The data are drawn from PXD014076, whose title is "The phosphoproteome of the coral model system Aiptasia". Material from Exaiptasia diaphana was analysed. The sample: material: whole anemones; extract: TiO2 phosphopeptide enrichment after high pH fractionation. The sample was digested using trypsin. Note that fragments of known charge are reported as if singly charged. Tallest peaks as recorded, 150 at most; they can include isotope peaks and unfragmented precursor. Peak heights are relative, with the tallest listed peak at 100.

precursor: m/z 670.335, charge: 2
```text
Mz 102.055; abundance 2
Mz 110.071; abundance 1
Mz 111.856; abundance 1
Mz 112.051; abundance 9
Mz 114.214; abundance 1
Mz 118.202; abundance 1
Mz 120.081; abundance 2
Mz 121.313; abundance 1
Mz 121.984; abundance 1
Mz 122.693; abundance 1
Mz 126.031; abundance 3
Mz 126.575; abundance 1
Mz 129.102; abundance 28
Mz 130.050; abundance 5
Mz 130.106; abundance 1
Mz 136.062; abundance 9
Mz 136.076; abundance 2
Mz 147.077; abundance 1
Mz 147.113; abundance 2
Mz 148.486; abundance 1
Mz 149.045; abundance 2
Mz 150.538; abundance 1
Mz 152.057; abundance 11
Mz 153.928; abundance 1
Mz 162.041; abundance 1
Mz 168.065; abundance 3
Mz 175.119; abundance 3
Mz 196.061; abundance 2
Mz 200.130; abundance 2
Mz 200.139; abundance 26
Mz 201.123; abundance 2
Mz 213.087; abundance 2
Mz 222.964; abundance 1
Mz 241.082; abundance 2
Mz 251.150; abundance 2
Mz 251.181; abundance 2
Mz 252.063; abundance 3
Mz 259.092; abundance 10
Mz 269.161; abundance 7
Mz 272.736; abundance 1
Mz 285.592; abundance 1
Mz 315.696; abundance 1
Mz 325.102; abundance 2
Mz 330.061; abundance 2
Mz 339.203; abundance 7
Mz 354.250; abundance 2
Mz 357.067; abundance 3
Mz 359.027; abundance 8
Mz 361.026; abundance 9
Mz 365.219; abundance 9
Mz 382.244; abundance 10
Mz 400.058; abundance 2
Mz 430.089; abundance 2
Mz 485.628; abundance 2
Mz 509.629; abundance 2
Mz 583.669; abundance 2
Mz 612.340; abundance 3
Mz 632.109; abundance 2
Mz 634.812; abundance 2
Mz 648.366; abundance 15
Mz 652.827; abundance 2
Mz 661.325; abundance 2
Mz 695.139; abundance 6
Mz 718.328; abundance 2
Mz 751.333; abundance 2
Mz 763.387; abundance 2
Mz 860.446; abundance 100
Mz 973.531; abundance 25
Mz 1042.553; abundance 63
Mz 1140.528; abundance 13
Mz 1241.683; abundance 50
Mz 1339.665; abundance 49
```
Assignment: AKS(ph)LPDTGTLTR
Estimated probability: 99%
Chemical formula: C53H95N16O22P; Calculated mass: 1338.6544 Da; Matched intensity: 57%; Order taken from the database: T7-T11
Matched peaks:
y1: 175.12
b2: 200.14
int PD: 213.09
b3-H3PO4: 269.16
b4-H3PO4: 382.24
y11++: 634.81
y6: 648.37
precursor-H2O++: 661.33
y7: 763.39
y8: 860.45
y9: 973.53
y10-H3PO4: 1042.55
y10: 1140.53
precursor: 1339.67